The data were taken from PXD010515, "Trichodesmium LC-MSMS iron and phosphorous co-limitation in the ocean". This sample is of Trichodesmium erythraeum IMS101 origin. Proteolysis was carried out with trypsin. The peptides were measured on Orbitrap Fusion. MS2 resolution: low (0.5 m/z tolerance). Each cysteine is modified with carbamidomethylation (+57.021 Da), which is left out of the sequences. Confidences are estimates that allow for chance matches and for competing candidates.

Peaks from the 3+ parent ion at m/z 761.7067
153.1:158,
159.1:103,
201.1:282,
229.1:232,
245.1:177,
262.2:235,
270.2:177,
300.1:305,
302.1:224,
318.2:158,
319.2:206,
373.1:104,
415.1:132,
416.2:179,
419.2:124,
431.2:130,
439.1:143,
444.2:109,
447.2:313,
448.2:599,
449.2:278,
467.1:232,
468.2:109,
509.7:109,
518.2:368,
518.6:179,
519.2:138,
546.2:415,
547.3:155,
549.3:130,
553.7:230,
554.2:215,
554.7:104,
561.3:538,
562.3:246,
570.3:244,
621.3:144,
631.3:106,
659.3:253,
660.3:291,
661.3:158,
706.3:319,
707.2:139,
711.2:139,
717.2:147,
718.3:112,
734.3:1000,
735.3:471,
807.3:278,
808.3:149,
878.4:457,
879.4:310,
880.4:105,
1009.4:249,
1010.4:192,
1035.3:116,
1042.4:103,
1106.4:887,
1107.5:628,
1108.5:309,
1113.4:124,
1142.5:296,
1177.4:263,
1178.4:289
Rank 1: ANSGHPGLPM(+15.99)GAAPMAFVLWDK
Reliability: 98%
Also possible: none in contention
PTMs: oxidation on M10
Theoretical neutral mass: 2282.0976 Da
Cleavages seen: 12 of 21
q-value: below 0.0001
From protein: Transketolase (Tery_0450, Q119B5)
Protein's organism: Trichodesmium erythraeum
Measured neutral mass: 2282.098 Da
Assigned peaks: b8 734.3, y9 or b12 1106.4, y3 448.2, y4 561.3, b8 isotope 735.3, y7 878.4, b6-H2O 546.2, b11^2 518.2, a8 706.3, y7 isotope 879.4, y5 660.3, y6 807.3, b13 or y10 1177.4, y8 1009.4, y4 isotope 562.3, y2 262.2, b5 467.1, b12^2 or y9^2 553.7, y8 isotope 1010.4, b9^2 416.2, a3 245.1, y5 isotope 661.3, b6-H2O isotope 547.3, y6 isotope 808.3, b8-NH3 717.2, b7 621.3, a5 439.1, b11 1035.3, Imm-W 159.1